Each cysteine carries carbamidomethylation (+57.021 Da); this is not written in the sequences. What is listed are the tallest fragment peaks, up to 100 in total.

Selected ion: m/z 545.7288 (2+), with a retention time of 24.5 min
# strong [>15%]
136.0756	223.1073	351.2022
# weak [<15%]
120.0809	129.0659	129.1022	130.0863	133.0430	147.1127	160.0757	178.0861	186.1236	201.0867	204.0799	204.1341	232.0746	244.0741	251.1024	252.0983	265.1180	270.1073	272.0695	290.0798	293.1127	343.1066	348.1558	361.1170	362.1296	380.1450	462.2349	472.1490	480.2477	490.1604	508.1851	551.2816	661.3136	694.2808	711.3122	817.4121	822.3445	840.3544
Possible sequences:
* SYECAEFGK (99%)
Formula: C47H67N11O17S
Calculated monoisotopic mass: 1089.4437 Da
Mass error: -0.6 ppm
Measured neutral mass: 1089.443 Da
Order not shown by the fragments: S1-Y2
Assigned peaks: 120.0809 -> immonium F, 129.1022 -> y1-H2O, 130.0863 -> y1-NH3, 133.0430 -> immonium C(cam), 136.0756 -> immonium Y, 147.1127 -> y1, 186.1236 -> y2-H2O, 201.0867 -> internal-AE, 204.0799 -> internal-CA-CO, 204.1341 -> y2, 223.1073 -> a2, 232.0746 -> internal-CA, 251.1024 -> b2, 265.1180 -> internal-YE-CO, 272.0695 -> internal-EC-H2O, 290.0798 -> internal-EC, 293.1127 -> internal-YE, 343.1066 -> internal-ECA-H2O, 348.1558 -> internal-AEF, 351.2022 -> y3, 361.1170 -> internal-ECA, 380.1450 -> b3, 462.2349 -> y4-H2O, 480.2477 -> y4, 490.1604 -> internal-ECAE, 508.1851 -> internal-CAEF, 551.2816 -> y5, 694.2808 -> y6-NH3, 711.3122 -> y6, 822.3445 -> y7-H2O, 840.3544 -> y7

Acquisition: MS/MS fragmentation: HCD. Source: synthetic peptides.